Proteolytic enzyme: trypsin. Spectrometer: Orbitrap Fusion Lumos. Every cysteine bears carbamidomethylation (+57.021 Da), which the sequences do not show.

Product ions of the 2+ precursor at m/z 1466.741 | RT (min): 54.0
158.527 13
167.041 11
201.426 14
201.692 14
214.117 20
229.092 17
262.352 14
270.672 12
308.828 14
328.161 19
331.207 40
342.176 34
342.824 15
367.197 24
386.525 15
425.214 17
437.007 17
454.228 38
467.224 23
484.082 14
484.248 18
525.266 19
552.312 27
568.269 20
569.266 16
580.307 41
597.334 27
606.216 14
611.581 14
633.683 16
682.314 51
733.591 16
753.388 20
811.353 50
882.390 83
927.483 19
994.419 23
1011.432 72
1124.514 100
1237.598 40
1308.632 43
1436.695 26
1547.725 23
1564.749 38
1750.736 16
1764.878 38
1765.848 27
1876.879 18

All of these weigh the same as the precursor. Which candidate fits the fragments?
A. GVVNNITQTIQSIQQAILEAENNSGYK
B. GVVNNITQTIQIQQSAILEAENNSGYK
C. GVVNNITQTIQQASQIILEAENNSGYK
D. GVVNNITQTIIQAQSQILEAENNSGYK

The answer is A, GVVNNITQTIQSIQQAILEAENNSGYK.

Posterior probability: 0.99
Peak labels: 367.20 [y3] | 454.23 [y4] | 568.27 [y5] | 682.31 [y6] | 811.35 [y7] | 882.39 [y8] | 1011.43 [y9] | 1124.51 [y10] | 1237.60 [y11] | 1308.63 [y12] | 1436.70 [y13] | 1564.75 [y14] | 1764.88 [y16] | 484.25 [b5] | 597.33 [b6] | 927.48 [b9] | 1547.73 [y14-17] | 467.22 [b5-17] | 580.31 [b6-17] | 214.12 [int VN] | 229.09 [int NN] | 328.16 [int VNN] | 342.18 [int NNI]